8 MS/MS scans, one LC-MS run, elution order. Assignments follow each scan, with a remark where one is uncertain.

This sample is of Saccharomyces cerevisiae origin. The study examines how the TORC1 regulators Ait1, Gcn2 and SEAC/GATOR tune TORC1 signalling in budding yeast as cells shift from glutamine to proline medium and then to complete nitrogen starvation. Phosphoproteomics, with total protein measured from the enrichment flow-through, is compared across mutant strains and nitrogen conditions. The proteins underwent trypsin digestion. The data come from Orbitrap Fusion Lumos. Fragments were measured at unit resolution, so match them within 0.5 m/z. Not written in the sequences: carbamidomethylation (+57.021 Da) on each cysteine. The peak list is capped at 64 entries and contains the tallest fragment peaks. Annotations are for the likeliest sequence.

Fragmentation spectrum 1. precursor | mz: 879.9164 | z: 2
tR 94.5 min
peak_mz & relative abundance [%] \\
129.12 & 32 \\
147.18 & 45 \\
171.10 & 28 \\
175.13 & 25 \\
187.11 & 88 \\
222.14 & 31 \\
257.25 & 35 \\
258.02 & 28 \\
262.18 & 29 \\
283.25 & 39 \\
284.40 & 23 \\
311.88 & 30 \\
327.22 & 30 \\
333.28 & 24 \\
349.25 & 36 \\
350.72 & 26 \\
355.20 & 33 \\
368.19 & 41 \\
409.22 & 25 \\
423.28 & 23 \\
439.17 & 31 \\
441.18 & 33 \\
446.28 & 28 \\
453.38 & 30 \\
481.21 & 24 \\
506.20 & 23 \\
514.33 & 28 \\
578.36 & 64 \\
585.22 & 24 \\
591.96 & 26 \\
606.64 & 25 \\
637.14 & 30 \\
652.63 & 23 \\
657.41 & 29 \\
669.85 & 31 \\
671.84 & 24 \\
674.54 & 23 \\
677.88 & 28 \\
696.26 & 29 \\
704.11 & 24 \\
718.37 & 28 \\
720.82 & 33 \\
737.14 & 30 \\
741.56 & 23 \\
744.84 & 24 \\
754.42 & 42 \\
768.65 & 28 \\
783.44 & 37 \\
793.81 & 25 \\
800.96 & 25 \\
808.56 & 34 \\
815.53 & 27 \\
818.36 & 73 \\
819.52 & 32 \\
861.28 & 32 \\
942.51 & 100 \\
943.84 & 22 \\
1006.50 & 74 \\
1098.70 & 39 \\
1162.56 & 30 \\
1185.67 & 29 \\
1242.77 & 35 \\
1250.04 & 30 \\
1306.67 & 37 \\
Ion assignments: 175.13 is y1 +R, 818.36 is y7, 1006.50 is y9 +ST, 1162.56 is y11 +GV, 1306.67 is y13 +GS, 453.38 is b4, 355.20 is b4-H3PO4, 819.52 is y7 13C
Suggested sequence: T[Phospho]ISAGSGVSTPTM[Oxidation]ALNR 55%; or TIS[Phospho]AGSGVSTPTM[Oxidation]ALNR 30%
Taxon: Saccharomyces cerevisiae

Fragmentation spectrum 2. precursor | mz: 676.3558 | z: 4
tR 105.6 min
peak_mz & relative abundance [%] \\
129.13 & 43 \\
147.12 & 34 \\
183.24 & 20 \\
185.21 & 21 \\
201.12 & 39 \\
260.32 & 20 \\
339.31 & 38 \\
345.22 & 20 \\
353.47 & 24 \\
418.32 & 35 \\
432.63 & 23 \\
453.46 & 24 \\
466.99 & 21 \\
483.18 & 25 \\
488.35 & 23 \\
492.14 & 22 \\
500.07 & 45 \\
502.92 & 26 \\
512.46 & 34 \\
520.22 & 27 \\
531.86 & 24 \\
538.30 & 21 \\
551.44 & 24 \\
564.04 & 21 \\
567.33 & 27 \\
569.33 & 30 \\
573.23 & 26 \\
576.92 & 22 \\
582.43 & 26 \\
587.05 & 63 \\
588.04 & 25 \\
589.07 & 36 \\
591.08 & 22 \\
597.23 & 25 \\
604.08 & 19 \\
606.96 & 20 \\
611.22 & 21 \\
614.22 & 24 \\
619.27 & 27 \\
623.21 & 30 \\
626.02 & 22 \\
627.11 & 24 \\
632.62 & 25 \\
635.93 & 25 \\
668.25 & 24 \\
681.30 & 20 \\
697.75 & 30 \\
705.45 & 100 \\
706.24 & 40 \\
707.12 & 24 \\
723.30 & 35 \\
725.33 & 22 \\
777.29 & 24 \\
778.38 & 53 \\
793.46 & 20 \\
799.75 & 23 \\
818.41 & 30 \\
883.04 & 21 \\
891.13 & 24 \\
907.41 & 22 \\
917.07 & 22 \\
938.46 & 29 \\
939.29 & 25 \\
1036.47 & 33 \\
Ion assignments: 147.12 is y1 +K, 587.05 is y5, 705.45 is y12(2+), 623.21 is y17(3+), 723.30 is b6, 907.41 is b8 +IA, 1036.47 is b9 +E, 339.31 is b3-H3PO4, 818.41 is b7-H2O, 938.46 is b9-H3PO4, 129.13 is a1 or y1-H2O, 588.04 is y5 13C
Suggested sequence: RIS[Phospho]NATIAEIGSPLQQVEKPDEVK 80%; or RISNAT[Phospho]IAEIGSPLQQVEKPDEVK 5%
Taxon: Saccharomyces cerevisiae

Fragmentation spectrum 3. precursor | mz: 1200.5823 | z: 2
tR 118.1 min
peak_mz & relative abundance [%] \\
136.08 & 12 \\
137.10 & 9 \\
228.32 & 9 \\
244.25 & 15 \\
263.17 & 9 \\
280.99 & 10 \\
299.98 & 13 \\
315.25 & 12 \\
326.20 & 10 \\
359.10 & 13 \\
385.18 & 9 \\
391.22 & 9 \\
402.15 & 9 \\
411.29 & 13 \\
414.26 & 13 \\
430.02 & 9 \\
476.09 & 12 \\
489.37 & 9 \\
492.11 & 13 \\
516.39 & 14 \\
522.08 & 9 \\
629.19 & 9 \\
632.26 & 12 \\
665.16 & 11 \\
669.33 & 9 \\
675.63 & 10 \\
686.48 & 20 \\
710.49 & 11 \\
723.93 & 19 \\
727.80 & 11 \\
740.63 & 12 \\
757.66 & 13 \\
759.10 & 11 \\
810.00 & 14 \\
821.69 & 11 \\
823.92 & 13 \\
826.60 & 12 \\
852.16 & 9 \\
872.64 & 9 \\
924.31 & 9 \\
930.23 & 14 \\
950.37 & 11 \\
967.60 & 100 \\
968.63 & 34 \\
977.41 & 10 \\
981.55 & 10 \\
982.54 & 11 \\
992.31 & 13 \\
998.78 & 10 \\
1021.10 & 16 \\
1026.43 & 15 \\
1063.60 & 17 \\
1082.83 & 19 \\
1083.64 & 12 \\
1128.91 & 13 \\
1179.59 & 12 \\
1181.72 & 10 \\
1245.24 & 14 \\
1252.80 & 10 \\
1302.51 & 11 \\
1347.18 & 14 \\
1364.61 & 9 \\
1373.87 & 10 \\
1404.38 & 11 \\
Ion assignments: 402.15 is y3 +NLR, 516.39 is y4 +N, 686.48 is y6 +GL, 757.66 is y7 +A, 967.60 is y9 +PL, 1082.83 is y10 +D, 1181.72 is y11 +V, 228.32 is b2 +LN, 326.20 is b3-NH3, 315.25 is a3, 968.63 is y9 13C, 1083.64 is y10 13C
Suggested sequence: LNDNSNNSGSDTVDPLAGLNNLR 90%
Formula: C96H158N32O40; Bond coverage: 8 of 22; Taxon: Saccharomyces cerevisiae; Residues the ladder does not order: L1-N2, D3-T12, P15-L16, G18-L19, N21-R23

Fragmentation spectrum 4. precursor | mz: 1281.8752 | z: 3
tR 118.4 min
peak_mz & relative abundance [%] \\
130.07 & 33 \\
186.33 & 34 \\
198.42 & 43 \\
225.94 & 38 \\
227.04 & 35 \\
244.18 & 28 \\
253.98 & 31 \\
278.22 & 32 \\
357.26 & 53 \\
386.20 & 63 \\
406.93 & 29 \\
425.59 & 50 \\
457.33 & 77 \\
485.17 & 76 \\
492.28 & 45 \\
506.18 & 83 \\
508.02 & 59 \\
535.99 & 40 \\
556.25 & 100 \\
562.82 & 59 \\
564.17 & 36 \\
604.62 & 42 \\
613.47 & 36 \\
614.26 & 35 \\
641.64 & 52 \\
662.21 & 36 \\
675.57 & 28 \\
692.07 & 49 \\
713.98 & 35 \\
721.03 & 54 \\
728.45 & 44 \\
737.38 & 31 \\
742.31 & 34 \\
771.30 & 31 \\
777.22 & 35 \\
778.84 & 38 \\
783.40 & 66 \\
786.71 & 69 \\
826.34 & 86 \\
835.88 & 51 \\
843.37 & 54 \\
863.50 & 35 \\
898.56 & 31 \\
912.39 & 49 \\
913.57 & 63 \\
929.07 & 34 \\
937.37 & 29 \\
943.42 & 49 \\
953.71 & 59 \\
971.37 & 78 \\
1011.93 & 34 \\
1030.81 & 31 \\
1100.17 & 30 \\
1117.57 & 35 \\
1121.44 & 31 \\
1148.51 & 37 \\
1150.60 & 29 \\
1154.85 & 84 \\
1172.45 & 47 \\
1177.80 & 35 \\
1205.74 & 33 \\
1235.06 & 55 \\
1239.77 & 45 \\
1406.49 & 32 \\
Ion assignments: 278.22 is y2 +MK, 508.02 is y4 +DD, 783.40 is y6 +CD, 912.39 is y7 +E, 1172.45 is y9 +FI, 386.20 is b3 +NRD, 457.33 is b4 +A, 556.25 is b5 +V, 843.37 is b8 +TEG, 971.37 is b9 +K, 675.57 is b19-H3PO4(3+)
Suggested sequence: NRDAVTEGKSLEGDLT[Phospho]PEEEEEYFIECDDDMK 40%; or NRDAVTEGKS[Phospho]LEGDLTPEEEEEYFIECDDDMK 35%; or NRDAVTEGKSLEGDLTPEEEEEY[Phospho]FIECDDDMK 10%
Taxon: Saccharomyces cerevisiae

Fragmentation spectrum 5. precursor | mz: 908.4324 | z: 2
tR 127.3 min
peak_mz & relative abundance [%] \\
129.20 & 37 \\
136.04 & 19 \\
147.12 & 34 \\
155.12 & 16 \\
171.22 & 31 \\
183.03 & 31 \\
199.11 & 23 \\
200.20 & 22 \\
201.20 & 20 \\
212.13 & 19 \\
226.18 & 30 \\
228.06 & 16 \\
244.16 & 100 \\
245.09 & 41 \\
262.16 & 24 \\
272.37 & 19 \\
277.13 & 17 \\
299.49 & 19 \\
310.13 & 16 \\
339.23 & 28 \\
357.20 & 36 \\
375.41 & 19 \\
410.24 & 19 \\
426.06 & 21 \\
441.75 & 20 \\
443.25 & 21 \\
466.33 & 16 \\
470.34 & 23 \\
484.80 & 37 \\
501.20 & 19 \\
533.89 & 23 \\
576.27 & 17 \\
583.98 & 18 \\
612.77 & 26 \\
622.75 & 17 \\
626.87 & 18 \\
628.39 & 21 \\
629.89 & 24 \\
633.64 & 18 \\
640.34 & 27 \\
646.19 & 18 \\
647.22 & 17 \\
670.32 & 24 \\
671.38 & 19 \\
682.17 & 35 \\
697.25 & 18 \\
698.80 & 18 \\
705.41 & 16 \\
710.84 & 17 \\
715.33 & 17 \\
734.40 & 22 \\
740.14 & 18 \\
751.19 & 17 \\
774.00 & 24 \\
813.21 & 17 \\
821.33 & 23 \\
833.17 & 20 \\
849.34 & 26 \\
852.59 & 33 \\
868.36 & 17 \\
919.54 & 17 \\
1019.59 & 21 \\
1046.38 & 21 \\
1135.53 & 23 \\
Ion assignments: 147.12 is y1 +K, 244.16 is y2 +P, 357.20 is y3 +L, 470.34 is y4 +I, 670.32 is y6 +SL, 1019.59 is y9 +GYE, 199.11 is b2 +VV, 682.17 is b6, 129.20 is y1-H2O, 226.18 is y2-H2O, 339.23 is y3-H2O, 171.22 is a2, 136.04 is immonium Y
Suggested sequence: VVSDS[Phospho]NDGYESLILPK 50%; or VVS[Phospho]DSNDGYESLILPK 45%
Taxon: Saccharomyces cerevisiae

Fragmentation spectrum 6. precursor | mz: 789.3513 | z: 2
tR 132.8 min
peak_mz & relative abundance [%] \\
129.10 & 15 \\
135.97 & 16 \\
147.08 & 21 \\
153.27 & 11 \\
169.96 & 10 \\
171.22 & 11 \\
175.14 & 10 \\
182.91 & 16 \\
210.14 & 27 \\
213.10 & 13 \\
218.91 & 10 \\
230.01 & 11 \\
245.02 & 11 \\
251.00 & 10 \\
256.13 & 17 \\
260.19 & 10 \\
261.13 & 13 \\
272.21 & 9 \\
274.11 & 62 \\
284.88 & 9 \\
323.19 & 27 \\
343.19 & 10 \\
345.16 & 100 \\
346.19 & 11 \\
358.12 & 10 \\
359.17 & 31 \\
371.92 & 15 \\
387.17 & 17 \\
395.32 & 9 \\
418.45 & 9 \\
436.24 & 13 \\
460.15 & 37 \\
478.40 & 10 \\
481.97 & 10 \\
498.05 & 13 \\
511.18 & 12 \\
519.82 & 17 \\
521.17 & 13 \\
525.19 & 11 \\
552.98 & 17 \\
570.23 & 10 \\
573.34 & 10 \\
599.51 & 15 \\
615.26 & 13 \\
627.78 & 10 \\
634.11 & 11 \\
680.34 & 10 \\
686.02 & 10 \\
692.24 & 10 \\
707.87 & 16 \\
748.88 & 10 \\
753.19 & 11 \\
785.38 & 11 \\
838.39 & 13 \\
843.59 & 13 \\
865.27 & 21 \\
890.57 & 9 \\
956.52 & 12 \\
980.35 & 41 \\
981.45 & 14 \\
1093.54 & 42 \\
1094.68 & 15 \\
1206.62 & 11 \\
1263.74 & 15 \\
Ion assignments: 147.08 is y1 +K, 345.16 is y3 +PT, 460.15 is y4 +D, 573.34 is y5 +I, 865.27 is y7 +EY, 980.35 is y8 +D, 1093.54 is y9 +L, 1206.62 is y10 +L, 1263.74 is y11 +G, 371.92 is b3 +S[Phospho]M[Oxidation]G, 129.10 is y1-H2O, 230.01 is y2-H2O, 274.11 is b3-H3PO4, 387.17 is b4-H3PO4, 615.26 is b6-H3PO4, 570.23 is a5, 135.97 is immonium Y, 981.45 is y8 13C, 1094.68 is y9 13C
Suggested sequence: S[Phospho]M[Oxidation]GLLDEYIDPTK 99%
Formula: C65H105N14O27PS; Bond coverage: 9 of 12; Taxon: Saccharomyces cerevisiae; Residues the ladder does not order: S1-M2, E7-Y8, P11-T12

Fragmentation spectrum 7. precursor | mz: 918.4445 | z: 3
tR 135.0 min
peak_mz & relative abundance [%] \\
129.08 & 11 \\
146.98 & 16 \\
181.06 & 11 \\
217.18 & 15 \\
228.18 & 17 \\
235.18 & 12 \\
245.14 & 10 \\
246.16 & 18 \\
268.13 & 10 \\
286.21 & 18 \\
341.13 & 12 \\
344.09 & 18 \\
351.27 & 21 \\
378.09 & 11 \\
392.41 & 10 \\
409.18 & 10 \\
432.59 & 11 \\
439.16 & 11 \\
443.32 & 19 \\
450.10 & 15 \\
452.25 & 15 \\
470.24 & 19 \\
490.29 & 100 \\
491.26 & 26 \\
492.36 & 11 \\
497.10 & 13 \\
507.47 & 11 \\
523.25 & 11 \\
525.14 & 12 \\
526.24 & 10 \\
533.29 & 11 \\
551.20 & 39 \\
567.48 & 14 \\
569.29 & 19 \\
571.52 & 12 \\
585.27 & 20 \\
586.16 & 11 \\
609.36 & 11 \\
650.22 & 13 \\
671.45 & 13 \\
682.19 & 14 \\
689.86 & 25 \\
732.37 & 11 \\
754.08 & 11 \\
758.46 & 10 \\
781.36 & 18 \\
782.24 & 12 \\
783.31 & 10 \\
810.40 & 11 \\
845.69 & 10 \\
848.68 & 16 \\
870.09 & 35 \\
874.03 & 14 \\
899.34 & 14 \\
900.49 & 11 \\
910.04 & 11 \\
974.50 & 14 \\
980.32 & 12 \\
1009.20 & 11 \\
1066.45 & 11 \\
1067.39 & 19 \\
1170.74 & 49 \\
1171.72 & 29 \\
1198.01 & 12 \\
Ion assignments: 146.98 is y1 +K, 246.16 is y2 +V, 490.29 is y4 +PF, 732.37 is y6 +EI, 569.29 is y9(2+) +EYI, 228.18 is b2 +RA, 682.19 is b6, 781.36 is b7 +V, 671.45 is b13(2+), 870.09 is y16-H2O(2+), 378.09 is b3-NH3, 235.18 is b5-H3PO4(2+), 899.34 is b9-H3PO4, 980.32 is b9-NH3, 1066.45 is b10-H2O, 129.08 is a1 or y1-H2O, 491.26 is y4 13C
Suggested sequence: RAS[Phospho]ATDVTDSLGSTSSEYIEIPFVK 65%; or RASAT[Phospho]DVTDSLGSTSSEYIEIPFVK 30%
Taxon: Saccharomyces cerevisiae

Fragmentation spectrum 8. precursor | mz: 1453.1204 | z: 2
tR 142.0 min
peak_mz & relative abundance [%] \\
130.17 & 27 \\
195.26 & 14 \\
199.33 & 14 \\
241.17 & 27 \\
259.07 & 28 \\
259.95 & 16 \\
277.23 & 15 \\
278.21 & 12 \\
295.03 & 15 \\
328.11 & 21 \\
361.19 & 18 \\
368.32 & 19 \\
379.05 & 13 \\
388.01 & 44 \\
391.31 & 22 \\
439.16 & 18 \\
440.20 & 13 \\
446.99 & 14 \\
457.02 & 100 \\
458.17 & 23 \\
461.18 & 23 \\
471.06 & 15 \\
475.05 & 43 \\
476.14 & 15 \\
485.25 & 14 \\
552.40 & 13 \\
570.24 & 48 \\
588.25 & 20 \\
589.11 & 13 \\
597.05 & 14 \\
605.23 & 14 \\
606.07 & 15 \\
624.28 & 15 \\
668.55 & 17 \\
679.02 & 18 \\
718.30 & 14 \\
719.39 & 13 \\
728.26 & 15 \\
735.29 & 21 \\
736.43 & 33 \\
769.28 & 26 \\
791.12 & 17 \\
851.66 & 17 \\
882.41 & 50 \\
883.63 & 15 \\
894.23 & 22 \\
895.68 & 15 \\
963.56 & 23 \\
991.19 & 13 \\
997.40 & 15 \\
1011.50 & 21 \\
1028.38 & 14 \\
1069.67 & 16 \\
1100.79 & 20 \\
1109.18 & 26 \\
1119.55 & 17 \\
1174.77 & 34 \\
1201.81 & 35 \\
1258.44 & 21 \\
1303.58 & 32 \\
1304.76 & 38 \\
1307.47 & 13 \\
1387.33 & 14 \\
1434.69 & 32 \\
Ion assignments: 391.31 is y3 +SER, 769.28 is y6 +TNY, 882.41 is y7 +I, 1011.50 is y8 +E, 1174.77 is y9 +Y, 1303.58 is y10 +E, 1434.69 is y11 +M, 130.17 is b1 +[Acetyl]-S, 259.07 is b2 +E, 388.01 is b3 +E, 475.05 is b4 +S, 588.25 is b5 +L, 735.29 is b6 +F, 736.43 is b12(2+), 241.17 is b2-H2O, 457.02 is b4-H2O, 570.24 is b5-H2O, 963.56 is b16-H3PO4(2+), 458.17 is b4-H2O 13C, 476.14 is b4 13C
Suggested sequence: [Acetyl]-SEESLFESS[Phospho]PQKMEYEITNYSER 70%; or [Acetyl]-SEESLFES[Phospho]SPQKMEYEITNYSER 30%
Taxon: Saccharomyces cerevisiae